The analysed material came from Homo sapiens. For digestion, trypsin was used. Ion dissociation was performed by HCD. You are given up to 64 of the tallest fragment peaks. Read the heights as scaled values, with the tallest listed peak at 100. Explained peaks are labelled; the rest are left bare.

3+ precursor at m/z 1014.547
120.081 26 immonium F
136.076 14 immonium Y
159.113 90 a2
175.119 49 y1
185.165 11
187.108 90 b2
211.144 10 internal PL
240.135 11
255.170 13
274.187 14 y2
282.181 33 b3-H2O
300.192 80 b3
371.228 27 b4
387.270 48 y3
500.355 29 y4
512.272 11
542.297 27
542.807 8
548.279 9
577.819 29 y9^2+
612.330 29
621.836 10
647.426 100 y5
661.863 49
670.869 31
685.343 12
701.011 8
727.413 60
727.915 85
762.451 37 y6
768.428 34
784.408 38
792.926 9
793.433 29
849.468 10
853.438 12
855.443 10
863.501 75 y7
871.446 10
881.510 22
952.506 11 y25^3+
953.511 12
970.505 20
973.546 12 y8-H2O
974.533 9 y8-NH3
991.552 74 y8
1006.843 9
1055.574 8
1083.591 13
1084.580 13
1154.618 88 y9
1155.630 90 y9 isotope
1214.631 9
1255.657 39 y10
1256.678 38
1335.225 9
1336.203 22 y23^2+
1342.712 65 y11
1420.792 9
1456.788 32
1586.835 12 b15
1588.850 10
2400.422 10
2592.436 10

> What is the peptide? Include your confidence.
SVIAPLADQNISVFMLSTYQTDFILVR (0.90)